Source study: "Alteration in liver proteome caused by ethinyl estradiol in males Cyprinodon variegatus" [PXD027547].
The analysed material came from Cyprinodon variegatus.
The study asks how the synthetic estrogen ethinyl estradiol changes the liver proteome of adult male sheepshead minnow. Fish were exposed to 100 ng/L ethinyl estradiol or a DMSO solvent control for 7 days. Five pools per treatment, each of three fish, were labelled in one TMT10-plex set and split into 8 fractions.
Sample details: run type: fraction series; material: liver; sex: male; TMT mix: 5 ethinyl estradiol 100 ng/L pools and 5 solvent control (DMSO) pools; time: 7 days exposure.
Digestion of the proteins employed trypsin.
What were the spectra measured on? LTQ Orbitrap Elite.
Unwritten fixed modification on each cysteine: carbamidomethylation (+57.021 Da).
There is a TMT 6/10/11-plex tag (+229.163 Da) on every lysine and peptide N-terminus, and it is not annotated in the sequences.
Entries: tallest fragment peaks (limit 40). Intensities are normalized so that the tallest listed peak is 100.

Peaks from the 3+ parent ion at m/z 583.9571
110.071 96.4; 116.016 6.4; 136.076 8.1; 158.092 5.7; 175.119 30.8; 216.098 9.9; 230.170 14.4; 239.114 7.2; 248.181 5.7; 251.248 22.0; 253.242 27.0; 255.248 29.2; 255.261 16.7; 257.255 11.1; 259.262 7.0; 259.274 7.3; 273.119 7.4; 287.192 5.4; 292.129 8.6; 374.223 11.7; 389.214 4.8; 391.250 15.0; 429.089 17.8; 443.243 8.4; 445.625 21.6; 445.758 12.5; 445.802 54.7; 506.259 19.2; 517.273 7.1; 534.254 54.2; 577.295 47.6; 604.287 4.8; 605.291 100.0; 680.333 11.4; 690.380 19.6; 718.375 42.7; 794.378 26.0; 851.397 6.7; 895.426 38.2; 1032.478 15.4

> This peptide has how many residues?
A total of 13 residues.

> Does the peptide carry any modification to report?
No.

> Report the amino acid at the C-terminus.
Arginine, R.

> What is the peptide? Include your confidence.
- GSCAIHTNYQVDR, 99%

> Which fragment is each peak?
H immonium at 110.071, Y immonium at 136.076, y1-NH3 at 158.092, y1 at 175.119, internal TN at 216.098, cleaved tag at 230.170, internal HT at 239.114, y2-NH3 at 273.119, b1 at 287.192, internal YQ at 292.129, b2 at 374.223, y3 at 389.214, a3 at 506.259, y4 at 517.273, b3 at 534.254, a4 at 577.295, b4 at 605.291, y5 at 680.333, a5 at 690.380, b5 at 718.375, y6 at 794.378, y7 at 895.426, y8 at 1032.478

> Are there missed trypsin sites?
No site was missed.

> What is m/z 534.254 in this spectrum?
mz=534.254; ion=b3; description=the first 3 residues (GSC), charge 1+

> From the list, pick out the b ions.
b1, b2, b3, b4 and b5.